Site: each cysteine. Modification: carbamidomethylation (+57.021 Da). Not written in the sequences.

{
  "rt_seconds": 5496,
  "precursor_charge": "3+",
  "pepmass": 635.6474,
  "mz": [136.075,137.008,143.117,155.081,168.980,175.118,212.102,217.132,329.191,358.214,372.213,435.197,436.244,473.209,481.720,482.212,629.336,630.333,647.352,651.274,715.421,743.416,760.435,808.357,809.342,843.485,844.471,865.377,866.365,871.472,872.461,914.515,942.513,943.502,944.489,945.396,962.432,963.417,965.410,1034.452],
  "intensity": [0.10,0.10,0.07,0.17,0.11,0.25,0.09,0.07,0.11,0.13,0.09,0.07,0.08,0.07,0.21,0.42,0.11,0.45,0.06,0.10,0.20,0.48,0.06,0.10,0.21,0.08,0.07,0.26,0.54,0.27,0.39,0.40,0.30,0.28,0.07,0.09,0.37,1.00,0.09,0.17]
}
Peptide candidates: {"TARPFGIQAPGGTSQ[+0.9840]MER": "95%"}
Modified residues: deamidation on Q15
Chemical formula: C80H129N25O27S
Calculated monoisotopic mass: 1903.9210 Da
Precursor mass error: -0.4 ppm
Share of listed intensity explained: 68%
Cleavages seen: 10 of 17
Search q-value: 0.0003
Observed mass: 1903.920 Da
Residues whose order the peaks leave open: T1-R3, P4-G6, G12-T13, S14-Q15, M16-E17
Ion assignments: 155.081 is b2-18 | 175.118 is y1 | 212.102 is int. PGG | 329.191 is b3 | 372.213 is b7^2 | 435.197 is y3 | 436.244 is b8^2 | 473.209 is y9-18^2 | 482.212 is y9^2 | 630.333 is b6 | 651.274 is y5 | 715.421 is a7 | 743.416 is b7 | 809.342 is y7 | 843.485 is a8 | 866.365 is y8 | 871.472 is b8 | 914.515 is a9 | 942.513 is b9 | 945.396 is y9-18 | 963.417 is y9 | 1034.452 is y10

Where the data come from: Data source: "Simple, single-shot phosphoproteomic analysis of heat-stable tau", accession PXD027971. Species in the dataset: Macaca mulatta and Rattus norvegicus. Cleavage enzyme: trypsin. Instrument for these spectra: Q Exactive.